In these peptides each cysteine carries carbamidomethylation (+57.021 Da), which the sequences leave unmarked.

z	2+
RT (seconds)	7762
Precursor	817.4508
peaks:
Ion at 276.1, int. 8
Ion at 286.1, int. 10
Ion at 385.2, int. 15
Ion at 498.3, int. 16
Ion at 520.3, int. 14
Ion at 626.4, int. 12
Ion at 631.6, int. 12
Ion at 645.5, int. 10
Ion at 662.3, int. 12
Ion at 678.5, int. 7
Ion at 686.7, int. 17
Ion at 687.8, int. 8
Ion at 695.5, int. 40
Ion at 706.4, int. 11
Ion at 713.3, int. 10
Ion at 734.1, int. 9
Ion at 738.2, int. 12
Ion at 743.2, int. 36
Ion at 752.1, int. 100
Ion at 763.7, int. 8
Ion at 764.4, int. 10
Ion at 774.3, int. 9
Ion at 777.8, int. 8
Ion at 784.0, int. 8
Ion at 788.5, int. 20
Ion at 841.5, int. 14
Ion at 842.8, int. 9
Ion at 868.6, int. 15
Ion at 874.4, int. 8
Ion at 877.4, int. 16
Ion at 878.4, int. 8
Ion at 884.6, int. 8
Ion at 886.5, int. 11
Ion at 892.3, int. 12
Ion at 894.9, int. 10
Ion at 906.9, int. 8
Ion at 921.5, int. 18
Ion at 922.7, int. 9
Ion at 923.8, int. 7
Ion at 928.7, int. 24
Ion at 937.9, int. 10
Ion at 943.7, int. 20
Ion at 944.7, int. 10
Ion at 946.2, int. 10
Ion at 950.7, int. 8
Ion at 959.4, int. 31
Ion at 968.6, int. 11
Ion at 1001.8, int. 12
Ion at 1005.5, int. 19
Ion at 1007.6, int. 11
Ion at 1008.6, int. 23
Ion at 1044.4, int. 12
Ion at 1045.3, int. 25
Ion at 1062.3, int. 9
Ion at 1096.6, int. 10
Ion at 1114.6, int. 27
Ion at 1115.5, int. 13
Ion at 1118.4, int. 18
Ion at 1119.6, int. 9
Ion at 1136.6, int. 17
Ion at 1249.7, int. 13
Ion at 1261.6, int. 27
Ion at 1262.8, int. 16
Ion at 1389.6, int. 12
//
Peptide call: DVAVLQSKSWFQLL
Assignment confidence: firm, 99%
PTMs: none
Calculated monoisotopic mass: 1632.8875 Da
Error: -0.3 ppm
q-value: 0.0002
Order not fixed by the main ion series: D1-A3
Fragment matches: 752.1 -> b13^2 | 695.5 -> b12^2 | 743.2 -> b13-18^2 | 1114.6 -> b10 | 1261.6 -> b11 | 1008.6 -> y8 | 921.5 -> y7 | 1136.6 -> y9 | 498.3 -> b5 | 385.2 -> b4 | 520.3 -> y4 | 841.5 -> b8 | 1249.7 -> y10 | 1115.5 -> b10 isotope | 626.4 -> b6 | 1389.6 -> b12 | 706.4 -> y5 | 286.1 -> b3 | 713.3 -> b7 | 1096.6 -> b10-18 | 922.7 -> y7 isotope

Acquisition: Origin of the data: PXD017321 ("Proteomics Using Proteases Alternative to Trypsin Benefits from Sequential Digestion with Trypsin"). The biological source of the sample is Schizosaccharomyces pombe OY26. The instrument was LTQ Orbitrap Elite, and the fragmentation method was CID. Expect fragment mass errors of up to 0.5 m/z.